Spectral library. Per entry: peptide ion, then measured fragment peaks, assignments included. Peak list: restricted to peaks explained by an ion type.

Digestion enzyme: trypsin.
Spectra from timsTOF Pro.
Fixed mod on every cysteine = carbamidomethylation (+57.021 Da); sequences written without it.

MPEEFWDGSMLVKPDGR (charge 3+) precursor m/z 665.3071
232.14 / 14 = y2;
278.15 / 9 = y5-NH3++;
356.15 / 27 = internal-PEE;
359.13 / 27 = internal-WDG;
427.19 / 10 = y4-NH3;
444.22 / 94 = y4;
446.17 / 4 = internal-WDGS;
449.25 / 5 = y8-H2O++;
459.19 / 5 = a4;
487.18 / 5 = b4;
501.77 / 5 = y9++;
503.21 / 20 = internal-PEEF;
530.28 / 6 = y10++;
555.29 / 6 = y5-NH3;
572.31 / 93 = y5;
578.79 / 7 = y11-H2O++;
587.80 / 24 = y11++;
606.26 / 18 = a5;
634.25 / 20 = b5;
671.38 / 57 = y6;
689.29 / 20 = internal-PEEFW;
784.46 / 69 = y7;
804.32 / 18 = internal-PEEFWD;
883.40 / 12 = y15++;
915.52 / 13 = y8;
923.43 / 4 = y16-NH3++;
1002.55 / 7 = y9;
1059.56 / 31 = y10;
1061.38 / 5 = b9-H2O;
1079.42 / 7 = b9;
1174.59 / 38 = y11;
1343.63 / 24 = y12-NH3;
1360.67 / 100 = y12;
1636.77 / 48 = y14;
1765.81 / 32 = y15;
1862.87 / 43 = y16
Conf.: 0.99